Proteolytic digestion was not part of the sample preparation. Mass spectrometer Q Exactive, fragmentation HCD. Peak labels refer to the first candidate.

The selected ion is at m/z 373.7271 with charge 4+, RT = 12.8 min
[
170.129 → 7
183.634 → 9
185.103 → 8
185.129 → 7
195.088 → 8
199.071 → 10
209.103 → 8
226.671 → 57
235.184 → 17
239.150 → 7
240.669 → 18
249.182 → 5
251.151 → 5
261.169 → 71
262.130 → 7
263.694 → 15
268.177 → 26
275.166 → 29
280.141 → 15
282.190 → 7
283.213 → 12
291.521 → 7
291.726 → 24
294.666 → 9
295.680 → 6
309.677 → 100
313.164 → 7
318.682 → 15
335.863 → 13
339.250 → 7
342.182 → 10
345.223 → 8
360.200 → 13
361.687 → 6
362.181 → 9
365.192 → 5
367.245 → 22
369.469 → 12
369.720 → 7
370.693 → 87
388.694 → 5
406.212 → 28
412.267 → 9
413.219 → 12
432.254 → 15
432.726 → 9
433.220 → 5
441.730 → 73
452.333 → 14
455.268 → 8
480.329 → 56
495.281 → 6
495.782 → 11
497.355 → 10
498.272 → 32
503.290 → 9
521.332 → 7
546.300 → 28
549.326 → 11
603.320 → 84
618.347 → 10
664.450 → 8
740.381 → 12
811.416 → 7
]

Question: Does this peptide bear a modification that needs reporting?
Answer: No modification to report.

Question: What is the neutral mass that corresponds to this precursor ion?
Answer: In daltons, 1490.879, from (m/z − 1.00728) × 4.

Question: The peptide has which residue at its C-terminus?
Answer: G = glycine.

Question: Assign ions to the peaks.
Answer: b(3)-H2O 2+ (183.634), IA internal (185.129), HG internal (195.088), AH internal (209.103), b(4)-NH3 2+ (240.669), b(4) 2+ (249.182), b(2)-NH3 (268.177), AAH internal (280.141), y(3) (345.223), y(7)-H2O 2+ (361.687), y(7)-NH3 2+ (362.181), b(3)-NH3 (367.245), prec-NH3 4+ (369.469), prec-NH3 4+ isotope (369.720), y(7) 2+ (370.693), y(8) 2+ (406.212), y(4) (432.254), y(9)-H2O 2+ (432.726), y(9)-NH3 2+ (433.220), y(9) 2+ (441.730), y(13) 3+ (455.268), b(4)-NH3 (480.329), b(4) (497.355), y(10) 2+ (498.272), y(5) (546.300), y(6) (603.320), b(6)-NH3 (664.450), y(7) (740.381), y(8) (811.416)

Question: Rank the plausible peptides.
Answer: KRVLIAAHGNSLRG
Match confidence: 0.99
Other contenders: none

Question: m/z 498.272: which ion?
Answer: m/z 498.272 is identified as y(10) 2+, representing the last 10 residues (IAAHGNSLRG), charge 2+.

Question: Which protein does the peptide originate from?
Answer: Phosphoglycerate mutase 2 (PGAM2, P15259), residues 179 to 192; it is shared, with other genes numbering 1.

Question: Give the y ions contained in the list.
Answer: y3, y4, y5, y6, y7, y8, y9, y10 and y13.